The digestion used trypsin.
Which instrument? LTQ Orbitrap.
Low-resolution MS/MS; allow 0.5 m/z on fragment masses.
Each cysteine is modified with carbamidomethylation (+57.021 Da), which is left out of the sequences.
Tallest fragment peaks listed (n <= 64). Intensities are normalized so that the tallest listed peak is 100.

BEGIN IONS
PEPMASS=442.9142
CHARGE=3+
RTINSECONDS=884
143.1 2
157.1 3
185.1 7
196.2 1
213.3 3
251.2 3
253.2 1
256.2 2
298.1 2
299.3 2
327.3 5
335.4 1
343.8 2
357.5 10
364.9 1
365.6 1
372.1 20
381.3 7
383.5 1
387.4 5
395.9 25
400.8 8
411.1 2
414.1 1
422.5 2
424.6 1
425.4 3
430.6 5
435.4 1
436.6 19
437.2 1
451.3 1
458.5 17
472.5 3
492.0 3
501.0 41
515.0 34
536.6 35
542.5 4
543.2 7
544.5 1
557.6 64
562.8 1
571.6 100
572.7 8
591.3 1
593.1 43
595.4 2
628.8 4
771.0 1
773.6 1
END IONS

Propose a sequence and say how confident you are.
AAIAGAVSGAFHVR - 99%

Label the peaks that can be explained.
y1-H2O at 157.1 | b4 at 327.3 | y7++ at 387.4 | y12+++ at 395.9 | y3 at 411.1 | y8++ at 436.6 | b11++ at 458.5 | y9++ at 472.5 | y10++ at 501.0 | y11++ at 536.6 | y12++ at 593.1

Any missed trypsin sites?
Missed sites: 0.

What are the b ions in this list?
b4 and b11.

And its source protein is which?
fructose-bisphosphate aldolase (FbaC2, Q84X64), residues 137 to 150.